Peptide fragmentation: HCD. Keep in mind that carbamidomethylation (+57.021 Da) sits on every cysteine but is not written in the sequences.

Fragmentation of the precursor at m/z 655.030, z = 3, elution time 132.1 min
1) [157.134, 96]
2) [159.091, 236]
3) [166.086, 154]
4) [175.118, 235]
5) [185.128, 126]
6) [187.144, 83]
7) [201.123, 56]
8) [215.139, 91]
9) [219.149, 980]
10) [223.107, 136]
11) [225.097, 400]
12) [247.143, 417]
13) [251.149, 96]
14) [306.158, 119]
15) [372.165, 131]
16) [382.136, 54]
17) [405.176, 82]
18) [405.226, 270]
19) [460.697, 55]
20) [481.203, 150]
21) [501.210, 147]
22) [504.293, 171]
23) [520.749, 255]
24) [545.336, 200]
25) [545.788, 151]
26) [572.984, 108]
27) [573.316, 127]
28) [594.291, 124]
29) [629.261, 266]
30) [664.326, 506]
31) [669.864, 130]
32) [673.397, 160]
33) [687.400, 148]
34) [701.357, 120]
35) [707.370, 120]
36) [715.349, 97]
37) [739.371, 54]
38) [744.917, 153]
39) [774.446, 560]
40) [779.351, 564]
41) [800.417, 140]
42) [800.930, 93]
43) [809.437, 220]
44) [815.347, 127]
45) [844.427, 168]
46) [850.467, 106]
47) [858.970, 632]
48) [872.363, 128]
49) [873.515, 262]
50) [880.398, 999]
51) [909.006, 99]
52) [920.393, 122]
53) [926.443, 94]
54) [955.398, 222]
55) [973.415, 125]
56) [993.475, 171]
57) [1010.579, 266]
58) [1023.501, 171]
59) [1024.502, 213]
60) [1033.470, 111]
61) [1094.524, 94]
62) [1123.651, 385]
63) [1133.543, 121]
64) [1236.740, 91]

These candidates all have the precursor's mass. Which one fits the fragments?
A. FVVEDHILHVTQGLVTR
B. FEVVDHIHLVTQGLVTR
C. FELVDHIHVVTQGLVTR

Select A (FVVEDHILHVTQGLVTR).

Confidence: 0.99
Annotated peaks: y1 at 175.118, y5 at 545.336, y6 at 673.397, y7 at 774.446, y8 at 873.515, y9 at 1010.579, y10 at 1123.651, y11 at 1236.740, y12^2 at 687.400, y13^2 at 744.917, y14^2 at 809.437, y15^2 at 858.970, y15^3 at 572.984, b2 at 247.143, b9^2 at 545.788, y14-17^2 at 800.930, b12-17^2 at 701.357, a2 at 219.149, int EDH at 382.136, int VEDH at 481.203, y15^3 M+1 at 573.316